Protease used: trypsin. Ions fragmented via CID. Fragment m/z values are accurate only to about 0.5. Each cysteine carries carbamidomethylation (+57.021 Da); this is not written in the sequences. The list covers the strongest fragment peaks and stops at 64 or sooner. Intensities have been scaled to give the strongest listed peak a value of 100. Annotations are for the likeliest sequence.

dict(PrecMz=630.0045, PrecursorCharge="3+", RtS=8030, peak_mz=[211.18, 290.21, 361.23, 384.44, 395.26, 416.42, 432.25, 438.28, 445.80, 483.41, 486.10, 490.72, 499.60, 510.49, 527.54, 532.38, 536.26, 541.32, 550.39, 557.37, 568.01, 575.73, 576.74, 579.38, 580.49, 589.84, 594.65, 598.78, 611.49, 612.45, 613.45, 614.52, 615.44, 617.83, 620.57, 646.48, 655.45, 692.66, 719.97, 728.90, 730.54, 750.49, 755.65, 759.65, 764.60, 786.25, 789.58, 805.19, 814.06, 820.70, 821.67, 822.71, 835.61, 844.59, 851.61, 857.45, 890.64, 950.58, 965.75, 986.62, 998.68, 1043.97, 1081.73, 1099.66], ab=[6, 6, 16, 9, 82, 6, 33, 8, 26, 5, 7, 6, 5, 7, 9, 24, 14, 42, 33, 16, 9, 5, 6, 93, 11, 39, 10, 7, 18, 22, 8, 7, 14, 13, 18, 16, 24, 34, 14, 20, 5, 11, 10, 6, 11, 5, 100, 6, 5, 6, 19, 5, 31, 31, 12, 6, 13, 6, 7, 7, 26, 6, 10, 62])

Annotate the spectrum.
361.23 (y3) | 432.25 (y4) | 579.38 (y5) | 290.21 (y5++) | 692.66 (y6) | 789.58 (y7) | 395.26 (y7++) | 890.64 (y8) | 445.80 (y8++) | 759.65 (y13++) | 844.59 (y15++) | 851.61 (b8) | 998.68 (b9) | 1099.66 (b10) | 550.39 (b10++) | 598.78 (b11++) | 655.45 (b12++) | 728.90 (b13++) | 764.60 (b14++) | 814.06 (b15++) | 857.45 (b16++) | 510.49 (y9-H2O++) | 750.49 (y13-H2O++) | 1081.73 (b10-H2O) | 541.32 (b10-H2O++) | 589.84 (b11-H2O++) | 646.48 (b12-H2O++) | 719.97 (b13-H2O++) | 755.65 (b14-H2O++) | 805.19 (b15-H2O++) | 580.49 (y5 isotope)

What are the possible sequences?
SLGIDHDLFTPIFAVSR
Match confidence: 99%
Other possibilities: -

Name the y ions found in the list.
y3, y4, y5, y6, y7, y8, y13 and y15.

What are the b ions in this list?
b8, b9, b10, b11, b12, b13, b14, b15 and b16.

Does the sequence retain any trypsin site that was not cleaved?
Missed sites: 0.

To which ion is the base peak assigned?
The annotation at m/z 789.58 is y7, which stands for the last 7 residues (PIFAVSR), charge 1+.